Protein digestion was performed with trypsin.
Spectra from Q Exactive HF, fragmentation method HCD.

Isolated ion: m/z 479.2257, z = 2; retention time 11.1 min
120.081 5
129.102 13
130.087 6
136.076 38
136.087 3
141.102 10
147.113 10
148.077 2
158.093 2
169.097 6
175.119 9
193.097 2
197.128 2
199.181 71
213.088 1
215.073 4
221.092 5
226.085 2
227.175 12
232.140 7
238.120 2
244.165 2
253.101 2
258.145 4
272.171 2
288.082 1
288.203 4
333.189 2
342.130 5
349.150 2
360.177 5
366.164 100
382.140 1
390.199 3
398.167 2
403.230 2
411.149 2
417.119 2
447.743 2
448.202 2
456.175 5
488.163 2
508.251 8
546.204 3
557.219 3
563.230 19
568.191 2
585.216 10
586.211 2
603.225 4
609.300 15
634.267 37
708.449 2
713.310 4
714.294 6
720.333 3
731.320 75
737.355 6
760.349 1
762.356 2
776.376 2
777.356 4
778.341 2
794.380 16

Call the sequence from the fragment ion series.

Precursor: m/z 479.2257; charge: 2+; neutral mass: 956.437 Da.

y series (read from the C-terminus; start 19.018, water plus a proton):
y1 175.119: +156.101 = R
y2 232.140: +57.021 = G
y4 508.251: +276.111 = tentatively E + F, order unknown
y5 609.300: +101.049 = T
y6 737.355: +128.055 = Q
y7 794.380: +57.025 = G
From the last y ion up to MH+: 163.06 = Y

b series read N-terminus first; origin at a proton (1.007):
b2 221.092: +220.085 = tentatively G + Y, order unknown
b3 349.150: +128.058 = Q

That gives YGQT{276.111}GR; these steps do not settle the rest.

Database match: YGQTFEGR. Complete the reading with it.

276.111 Da is FE, whose residues add up to 276.111.
Whole peptide: calculated 956.435 Da, measured 956.437.

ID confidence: 0.99
Ion assignments: [(136.076, "immonium Y"), (794.380, "y7"), (609.300, "y5"), (175.119, "y1"), (508.251, "y4"), (232.140, "y2"), (737.355, "y6"), (221.092, "b2"), (120.081, "immonium F"), (360.177, "y6-H2O^2"), (777.356, "y7-NH3"), (720.333, "y6-NH3"), (193.097, "a2"), (349.150, "b3"), (776.376, "y7-H2O"), (158.093, "y1-NH3")]